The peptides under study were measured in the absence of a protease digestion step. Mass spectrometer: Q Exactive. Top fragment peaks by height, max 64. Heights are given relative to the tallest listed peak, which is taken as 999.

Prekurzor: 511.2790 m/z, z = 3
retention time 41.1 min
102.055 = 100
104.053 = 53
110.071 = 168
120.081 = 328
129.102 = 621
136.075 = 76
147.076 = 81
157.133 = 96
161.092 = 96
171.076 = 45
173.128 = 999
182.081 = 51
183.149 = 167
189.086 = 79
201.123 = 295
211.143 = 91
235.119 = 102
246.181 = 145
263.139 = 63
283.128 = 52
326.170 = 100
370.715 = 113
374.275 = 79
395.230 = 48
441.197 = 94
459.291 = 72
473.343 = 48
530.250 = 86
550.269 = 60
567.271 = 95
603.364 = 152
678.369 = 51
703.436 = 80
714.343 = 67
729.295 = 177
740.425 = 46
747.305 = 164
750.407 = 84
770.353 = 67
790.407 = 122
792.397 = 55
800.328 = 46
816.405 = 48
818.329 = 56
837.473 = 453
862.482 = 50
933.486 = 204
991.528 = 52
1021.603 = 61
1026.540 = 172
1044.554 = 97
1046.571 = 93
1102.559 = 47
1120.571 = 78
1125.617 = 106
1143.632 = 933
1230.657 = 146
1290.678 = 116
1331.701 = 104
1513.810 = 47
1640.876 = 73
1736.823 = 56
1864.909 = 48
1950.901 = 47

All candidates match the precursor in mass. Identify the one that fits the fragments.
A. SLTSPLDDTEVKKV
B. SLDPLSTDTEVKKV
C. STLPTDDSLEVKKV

SLTSPLDDTEVKKV, labeled A. Ion types: b and y; matched: 10 for A, 6 for B and 5 for C.

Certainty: 0.99
Fragment assignments: {"y2": 246.181, "y3": 374.275, "y4": 473.343, "y6": 703.436, "y8": 933.486, "y9": 1046.571, "y10": 1143.632, "y11": 1230.657, "y12": 1331.701, "b2": 201.123, "y10-H2O": 1125.617, "a2": 173.128, "internal PLD": 326.170, "internal PLDD": 441.197, "immonium E": 102.055}